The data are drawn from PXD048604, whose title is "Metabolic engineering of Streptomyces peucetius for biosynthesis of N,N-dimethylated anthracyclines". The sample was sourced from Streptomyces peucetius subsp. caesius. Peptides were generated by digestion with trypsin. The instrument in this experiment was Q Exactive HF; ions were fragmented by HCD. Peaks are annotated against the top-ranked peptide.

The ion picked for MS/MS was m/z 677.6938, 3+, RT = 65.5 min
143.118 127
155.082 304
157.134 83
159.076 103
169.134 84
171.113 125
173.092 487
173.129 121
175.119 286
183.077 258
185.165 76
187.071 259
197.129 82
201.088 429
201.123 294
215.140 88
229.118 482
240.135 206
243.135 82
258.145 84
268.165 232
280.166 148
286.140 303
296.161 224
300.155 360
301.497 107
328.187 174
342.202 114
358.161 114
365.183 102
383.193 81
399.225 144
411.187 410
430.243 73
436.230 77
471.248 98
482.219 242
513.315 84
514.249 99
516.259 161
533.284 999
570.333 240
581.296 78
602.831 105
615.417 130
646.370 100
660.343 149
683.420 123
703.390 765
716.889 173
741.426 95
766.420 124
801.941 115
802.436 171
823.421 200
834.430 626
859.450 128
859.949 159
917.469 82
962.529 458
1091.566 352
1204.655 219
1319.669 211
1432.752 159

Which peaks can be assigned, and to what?
y1 +R	175.119
y3 +FN	436.230
y4 +P	533.284
y5 +L	646.370
y6 +G	703.390
y7 +M	834.430
y8 +K	962.529
y9 +E	1091.566
y10 +L	1204.655
y10++	602.831
y11 +D	1319.669
y11++	660.343
y12 +L	1432.752
y12++	716.889
y13++ +V	766.420
y14++ +A	801.941
y15++ +D	859.450
b2 +EA	201.088
y4-NH3	516.259
b2-H2O	183.077
b3-H2O	296.161
b4-H2O	411.187
b5-H2O	482.219
b6-H2O	581.296
a2	173.092
internal AV-CO	143.118
internal DA-CO	159.076
internal AV	171.113
internal DA	187.071
internal ID-CO	201.123
internal LE-CO	215.140
internal ID	229.118
internal EK-H2O	240.135
internal LE	243.135
internal EK	258.145
internal GLP	268.165
internal DAV	286.140
internal AID	300.155
internal VLD	328.187
internal LDL	342.202
internal DLE	358.161
internal IDAV	399.225
internal LDLE	471.248
y14++ 13C	802.436
y15++ 13C	859.949

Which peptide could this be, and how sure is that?
EAIDAVLDLEKMGLPFNR, 99%

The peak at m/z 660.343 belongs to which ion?
The ion at m/z 660.343 is y11++, corresponding to the last 11 residues (DLEKMGLPFNR), charge 2+.